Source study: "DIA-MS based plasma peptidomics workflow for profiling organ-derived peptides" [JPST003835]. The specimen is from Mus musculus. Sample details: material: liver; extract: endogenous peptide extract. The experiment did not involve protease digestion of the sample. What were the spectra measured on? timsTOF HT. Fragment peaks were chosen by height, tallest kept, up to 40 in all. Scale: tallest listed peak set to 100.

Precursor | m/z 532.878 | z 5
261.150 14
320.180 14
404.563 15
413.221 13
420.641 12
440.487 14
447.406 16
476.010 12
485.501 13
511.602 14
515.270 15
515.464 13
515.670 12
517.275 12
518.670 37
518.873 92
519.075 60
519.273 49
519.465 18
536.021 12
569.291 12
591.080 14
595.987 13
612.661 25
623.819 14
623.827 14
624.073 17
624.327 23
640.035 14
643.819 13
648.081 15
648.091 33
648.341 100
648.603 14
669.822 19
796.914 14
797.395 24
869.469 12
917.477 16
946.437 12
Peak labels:
* 517.275 = y4
* 946.437 = y7 +DWQ
* 917.477 = y14++
* 518.670 = y21^5
* 518.873 = y21^5 isotope
* 519.075 = y21^5 2nd isotope
* 519.273 = y21^5 3rd isotope
Potential peptides:
- APSRNGMILKPHFHKDWQQRVD 0.60
- other 0.40